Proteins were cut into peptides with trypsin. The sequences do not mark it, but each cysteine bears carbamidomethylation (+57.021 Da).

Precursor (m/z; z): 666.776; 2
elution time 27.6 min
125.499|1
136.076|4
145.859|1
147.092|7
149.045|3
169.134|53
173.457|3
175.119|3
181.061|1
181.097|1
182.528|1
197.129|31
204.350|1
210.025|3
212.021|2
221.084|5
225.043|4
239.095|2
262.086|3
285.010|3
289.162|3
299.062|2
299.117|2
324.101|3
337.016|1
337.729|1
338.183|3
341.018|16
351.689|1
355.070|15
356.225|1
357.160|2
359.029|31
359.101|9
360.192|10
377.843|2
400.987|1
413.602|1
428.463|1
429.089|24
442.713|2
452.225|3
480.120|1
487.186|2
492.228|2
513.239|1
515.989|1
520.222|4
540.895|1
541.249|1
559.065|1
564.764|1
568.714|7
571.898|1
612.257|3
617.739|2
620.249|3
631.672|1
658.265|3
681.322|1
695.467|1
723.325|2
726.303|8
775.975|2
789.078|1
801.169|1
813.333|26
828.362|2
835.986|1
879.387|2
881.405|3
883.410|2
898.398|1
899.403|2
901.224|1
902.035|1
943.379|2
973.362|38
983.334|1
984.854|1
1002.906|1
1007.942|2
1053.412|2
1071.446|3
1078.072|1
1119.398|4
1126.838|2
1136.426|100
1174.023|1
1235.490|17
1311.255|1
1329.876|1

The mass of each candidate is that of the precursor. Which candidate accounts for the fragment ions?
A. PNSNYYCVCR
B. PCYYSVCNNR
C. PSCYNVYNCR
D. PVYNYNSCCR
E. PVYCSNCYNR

(E)

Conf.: 99%
Assignments:
* 1136.43 = y8
* 169.13 = a2
* 973.36 = y7
* 197.13 = b2
* 813.33 = y6
* 1235.49 = y9
* 360.19 = b3
* 726.30 = y5
* 568.71 = y8^2
* 1119.40 = y8-17
* 520.22 = b4
* 136.08 = imm Y
* 452.23 = y3
* 612.26 = y4
* 175.12 = y1
* 289.16 = y2
* 324.10 = int YC
* 658.27 = precursor-17^2
* 487.19 = y7^2
* 492.23 = a4